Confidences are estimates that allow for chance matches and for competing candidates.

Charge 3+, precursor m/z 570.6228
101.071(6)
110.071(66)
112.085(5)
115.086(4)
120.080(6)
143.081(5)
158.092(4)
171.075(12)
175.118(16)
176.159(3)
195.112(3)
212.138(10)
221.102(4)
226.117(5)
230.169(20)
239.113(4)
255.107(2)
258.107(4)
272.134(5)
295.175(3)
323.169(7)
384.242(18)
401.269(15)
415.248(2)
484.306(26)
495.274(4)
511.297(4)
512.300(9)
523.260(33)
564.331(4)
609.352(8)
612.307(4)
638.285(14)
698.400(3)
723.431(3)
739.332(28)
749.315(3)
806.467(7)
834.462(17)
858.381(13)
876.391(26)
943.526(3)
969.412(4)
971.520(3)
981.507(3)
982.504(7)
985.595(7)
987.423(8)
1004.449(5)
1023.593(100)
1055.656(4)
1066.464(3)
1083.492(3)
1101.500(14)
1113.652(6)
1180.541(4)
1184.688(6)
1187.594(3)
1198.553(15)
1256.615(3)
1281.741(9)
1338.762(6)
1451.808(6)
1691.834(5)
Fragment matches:
| m/z | ion |
|---|---|
| 175.118 | y1 |
| 523.260 | y4 |
| 638.285 | y5 |
| 739.332 | y6 |
| 876.391 | y7 |
| 1004.449 | y8 |
| 1101.500 | y9 |
| 1198.553 | y10 |
| 384.242 | b2 |
| 512.300 | b3 |
| 609.352 | b4 |
| 834.462 | b6 |
| 971.520 | b7 |
| 1187.594 | b9 |
| 158.092 | y1-NH3 |
| 272.134 | y2-NH3 |
| 858.381 | y7-H2O |
| 987.423 | y8-NH3 |
| 1083.492 | y9-H2O |
| 1180.541 | y10-H2O |
| 495.274 | b3-NH3 |
| 1256.615 | b10-H2O |
| 484.306 | a3 |
| 806.467 | a6 |
| 943.526 | a7 |
| 195.112 | int PP |
| 221.102 | int HT-H2O |
| 226.117 | int QP |
| 239.113 | int HT |
| 323.169 | int QPP |
| 101.071 | Q immonium |
| 110.071 | H immonium |
| 112.085 | R-NH3 immonium |
| 120.080 | F immonium |
| 230.169 | tag ion |
Leading candidate: [+229.1629]-PGQPPQHTDSFNR [99%]
Formula: C71[13C]4H113N22[15N]O23; Error: -1.1 ppm; Backbone bonds with an ion: 9 of 12; Protein: Protein transport protein SEC23 (NEMVEDRAFT_v1g187740, A7SB00); Location: 220-232; Order not shown by the fragments: P1-G2, S10-N12

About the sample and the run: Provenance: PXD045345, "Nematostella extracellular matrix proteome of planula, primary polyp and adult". The biological source of the sample is Nematostella vectensis. Experimental condition: material: decellularized mesoglea (extracellular matrix). The protease here was trypsin. Instrument | Q Exactive.